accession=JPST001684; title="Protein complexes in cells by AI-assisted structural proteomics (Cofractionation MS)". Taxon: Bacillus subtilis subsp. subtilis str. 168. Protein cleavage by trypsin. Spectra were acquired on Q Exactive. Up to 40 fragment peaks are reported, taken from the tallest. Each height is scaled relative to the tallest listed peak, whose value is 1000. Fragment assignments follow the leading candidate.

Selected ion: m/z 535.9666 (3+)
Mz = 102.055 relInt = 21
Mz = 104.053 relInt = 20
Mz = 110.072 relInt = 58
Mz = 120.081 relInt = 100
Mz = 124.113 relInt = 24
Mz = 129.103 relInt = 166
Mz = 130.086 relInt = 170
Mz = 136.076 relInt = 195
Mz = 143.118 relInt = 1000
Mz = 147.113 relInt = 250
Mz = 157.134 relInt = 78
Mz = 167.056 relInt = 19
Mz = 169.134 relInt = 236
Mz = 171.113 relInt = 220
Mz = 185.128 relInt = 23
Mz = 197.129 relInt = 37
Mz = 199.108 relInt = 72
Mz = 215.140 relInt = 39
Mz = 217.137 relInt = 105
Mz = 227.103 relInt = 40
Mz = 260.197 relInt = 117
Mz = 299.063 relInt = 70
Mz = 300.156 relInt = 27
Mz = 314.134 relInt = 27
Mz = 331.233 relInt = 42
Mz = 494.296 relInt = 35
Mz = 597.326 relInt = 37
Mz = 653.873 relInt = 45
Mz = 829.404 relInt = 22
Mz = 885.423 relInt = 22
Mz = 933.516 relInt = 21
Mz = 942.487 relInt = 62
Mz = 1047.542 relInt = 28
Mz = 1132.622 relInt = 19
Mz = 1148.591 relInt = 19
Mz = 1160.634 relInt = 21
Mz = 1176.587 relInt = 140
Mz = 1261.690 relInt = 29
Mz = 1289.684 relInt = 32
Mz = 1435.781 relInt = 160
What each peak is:
* 147.113 = y1
* 260.197 = y2
* 331.233 = y3
* 494.296 = y4
* 597.326 = y10^2
* 653.873 = y11^2
* 1435.781 = y12
* 171.113 = b2
* 300.156 = b3
* 129.103 = y1-H2O
* 130.086 = y1-NH3
* 143.118 = a2
* 157.134 = internal AI-CO
* 185.128 = internal AI
* 102.055 = immonium E
* 136.076 = immonium Y
Peptide candidates: {"GIEISERDVIYAIK": 0.99}
Modifications: none
Calculated mass: 1604.8774 Da
Mass error: +0.4 ppm
Matched intensity: 67%
Backbone bonds with an ion: 7 of 13
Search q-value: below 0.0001
Protein's organism: Bacillus subtilis